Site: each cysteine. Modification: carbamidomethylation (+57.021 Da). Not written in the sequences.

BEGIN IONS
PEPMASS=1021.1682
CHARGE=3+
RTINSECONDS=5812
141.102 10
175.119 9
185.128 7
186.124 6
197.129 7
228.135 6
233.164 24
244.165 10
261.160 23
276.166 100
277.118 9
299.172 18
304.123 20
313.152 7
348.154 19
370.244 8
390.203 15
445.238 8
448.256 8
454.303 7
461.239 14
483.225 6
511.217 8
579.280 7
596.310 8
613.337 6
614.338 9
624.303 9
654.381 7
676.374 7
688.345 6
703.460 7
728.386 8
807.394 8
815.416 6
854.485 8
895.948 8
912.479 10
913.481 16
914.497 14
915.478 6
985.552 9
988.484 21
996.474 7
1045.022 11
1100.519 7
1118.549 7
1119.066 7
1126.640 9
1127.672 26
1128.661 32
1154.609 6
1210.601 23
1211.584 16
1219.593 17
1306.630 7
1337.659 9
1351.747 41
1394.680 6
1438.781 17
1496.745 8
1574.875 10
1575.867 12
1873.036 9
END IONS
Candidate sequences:
1) IFEAYW(ox)FLGQAGSSIPSTWPRPYDTR (low, 40%)
Precursor neutral mass: 3060.483 Da
Peak assignments: y1 (175.119) | y2 (276.166) | y9(2+) (596.310) | y11(2+) (688.345) | y16(2+) (895.948) | y18(2+) (988.484) | y19(2+) (1045.022) | y20(2+) (1118.549) | y21(2+) (1219.593) | b2 (261.160) | b3 (390.203) | b4 (461.239) | b5 (624.303) | y21-18(2+) (1210.601) | a2 (233.164) | LGQ internal (299.172) | FEA internal (348.154) | FEAY internal (511.217)

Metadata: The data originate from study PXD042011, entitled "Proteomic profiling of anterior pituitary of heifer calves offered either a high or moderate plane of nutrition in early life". Species of origin: Bos taurus. The study asks how an enhanced plane of nutrition in early life affects the anterior pituitary proteome of heifer calves. Calves were fed a high or moderate plane of nutrition from 3 to 21 weeks of age. Anterior pituitary tissue was then harvested for label-free proteomics. Sample conditions: material: anterior pituitary; time: 21 weeks of age. Digestion protease: trypsin. Instrument = Q Exactive HF; fragmentation = HCD.